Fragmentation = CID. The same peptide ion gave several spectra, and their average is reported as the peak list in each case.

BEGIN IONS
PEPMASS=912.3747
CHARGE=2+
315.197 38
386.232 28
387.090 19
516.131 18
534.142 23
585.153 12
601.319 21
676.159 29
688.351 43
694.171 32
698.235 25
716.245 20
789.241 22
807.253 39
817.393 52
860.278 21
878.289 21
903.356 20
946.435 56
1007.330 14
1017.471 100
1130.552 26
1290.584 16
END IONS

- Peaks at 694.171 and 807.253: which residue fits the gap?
  The gap comes to 113.082. The residue that fits is leucine or isoleucine (L/I), residue mass 113.084.

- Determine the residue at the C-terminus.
  Lysine, written K.

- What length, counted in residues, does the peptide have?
  Length: 16 residues.

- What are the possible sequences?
  1) EC[+57.0215]DEC[+57.0215]IAEESSQAPAK (prob. 99%)

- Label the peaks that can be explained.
  y10	1017.471
y9	946.435
y8	817.393
y7	688.351
b6	807.253
y3	315.197
b5	694.171
b5-H2O	676.159
y4	386.232
y11	1130.552
b4	534.142
b6-H2O	789.241
y6	601.319
b7	878.289
b7-H2O	860.278
precursor-H2O^2	903.356
b3-H2O	387.090
b4-H2O	516.131
y12	1290.584
b8	1007.330

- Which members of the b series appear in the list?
  b4, b5, b6, b7 and b8.

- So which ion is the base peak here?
  The ion y10 accounts for m/z 1017.471: the last 10 residues (AEESSQAPAK), charge 1+.

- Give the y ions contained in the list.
  y3, y4, y6, y7, y8, y9, y10, y11 and y12.